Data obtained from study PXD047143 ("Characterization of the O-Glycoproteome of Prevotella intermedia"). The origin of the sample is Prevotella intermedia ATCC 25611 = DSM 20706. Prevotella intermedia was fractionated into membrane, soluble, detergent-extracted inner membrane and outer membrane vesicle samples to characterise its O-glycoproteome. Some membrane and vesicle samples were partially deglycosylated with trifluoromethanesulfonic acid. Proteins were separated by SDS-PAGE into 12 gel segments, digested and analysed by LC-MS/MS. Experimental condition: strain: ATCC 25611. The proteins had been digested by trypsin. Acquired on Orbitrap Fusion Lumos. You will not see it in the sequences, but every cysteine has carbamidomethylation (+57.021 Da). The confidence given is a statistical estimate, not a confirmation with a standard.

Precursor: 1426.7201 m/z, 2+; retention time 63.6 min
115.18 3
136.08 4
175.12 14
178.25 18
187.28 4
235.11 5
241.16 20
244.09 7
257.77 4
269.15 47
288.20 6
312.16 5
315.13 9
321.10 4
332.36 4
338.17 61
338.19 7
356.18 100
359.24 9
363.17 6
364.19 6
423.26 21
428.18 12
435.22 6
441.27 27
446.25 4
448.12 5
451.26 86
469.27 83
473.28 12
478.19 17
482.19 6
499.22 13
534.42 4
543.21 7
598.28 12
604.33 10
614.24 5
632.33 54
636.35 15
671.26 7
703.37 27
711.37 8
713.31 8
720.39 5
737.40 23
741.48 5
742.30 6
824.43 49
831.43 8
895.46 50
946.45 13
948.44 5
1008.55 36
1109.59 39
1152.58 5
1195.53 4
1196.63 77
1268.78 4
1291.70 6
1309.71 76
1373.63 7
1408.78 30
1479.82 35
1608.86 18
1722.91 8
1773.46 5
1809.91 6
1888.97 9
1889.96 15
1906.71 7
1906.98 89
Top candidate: [Delta:H(2)C(2)]-LESIYAQDPSNEAVLSTLASTYNALR
Certainty: highly likely, 90%
Monoisotopic mass: 2851.4240 Da | Error: +0.6 ppm | Cleavages seen: 23 of 25 | Stretches of unproven order: L1-E2, P9-S10
Interpreted peaks: 136.08 (imm Y), 175.12 (y1), 235.11 (int. YA), 241.16 (a2), 244.09 (int. QD), 269.15 (b2), 288.20 (y2), 315.13 (int. AQD), 338.17 (b3-H2O), 356.18 (b3), 359.24 (y3), 363.17 (int. YAQ), 364.19 (int. SIY), 428.18 (int. QDPS), 435.22 (int. SIYA), 441.27 (a4), 451.26 (b4-H2O), 469.27 (b4), 473.28 (y4), 478.19 (int. YAQD), 499.22 (int. PSNEA), 598.28 (int. PSNEAV), 604.33 (a5), 632.33 (b5), 636.35 (y5), 703.37 (b6), 737.40 (y6), 824.43 (y7), 831.43 (b7), 895.46 (y8), 946.45 (b8), 1008.55 (y9), 1109.59 (y10), 1196.63 (y11), 1291.70 (y12-H2O), 1309.71 (y12), 1373.63 (b12), 1408.78 (y13), 1479.82 (y14), 1608.86 (y15), 1722.91 (y16), 1888.97 (y18-H2O), 1889.96 (y18-NH3), 1906.98 (y18)